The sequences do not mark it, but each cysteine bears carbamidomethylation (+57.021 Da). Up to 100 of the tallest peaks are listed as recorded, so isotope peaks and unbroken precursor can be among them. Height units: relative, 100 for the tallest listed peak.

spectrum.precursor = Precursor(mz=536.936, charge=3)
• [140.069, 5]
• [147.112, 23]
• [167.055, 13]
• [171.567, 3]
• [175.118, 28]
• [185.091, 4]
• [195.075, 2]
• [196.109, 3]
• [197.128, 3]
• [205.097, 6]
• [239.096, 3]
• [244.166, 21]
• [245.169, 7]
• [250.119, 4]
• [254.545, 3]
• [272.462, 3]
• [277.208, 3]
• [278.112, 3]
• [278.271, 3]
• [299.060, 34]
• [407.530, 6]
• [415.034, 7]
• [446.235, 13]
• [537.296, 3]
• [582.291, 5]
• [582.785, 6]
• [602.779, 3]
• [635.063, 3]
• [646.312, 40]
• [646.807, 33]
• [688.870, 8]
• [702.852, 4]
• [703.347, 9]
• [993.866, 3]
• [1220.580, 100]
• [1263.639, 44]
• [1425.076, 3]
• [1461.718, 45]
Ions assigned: 175.118 [y1]; 446.235 [y4]; 646.312 [y11++]; 702.852 [y12++]; 1461.718 [y13]; 205.097 [b2]; 1220.580 [b11]; 646.807 [y11++ isotope]
Top candidate: FGIAPGYRWDGVDR
Conf.: 0.90
Close rivals: none
Modified residues: none | Elemental formula: C74H105N21O20 | Calculated mass: 1607.7845 Da | Cleavages seen: 6 of 13 | Protein: BUD13 homolog (bud-13, P30640) | Protein positions: 415-428 | Species: Caenorhabditis elegans

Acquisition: Sample from Caenorhabditis elegans. The sample: material: whole worm lysate, RNA bait pulldown; time: gravid adult; medium: NGM plates with E. coli HB101. The sample was digested using trypsin. Spectrometer: Q Exactive. These are deconvoluted peaks, so an ion of higher charge, the precursor included, can appear at its 1+ m/z.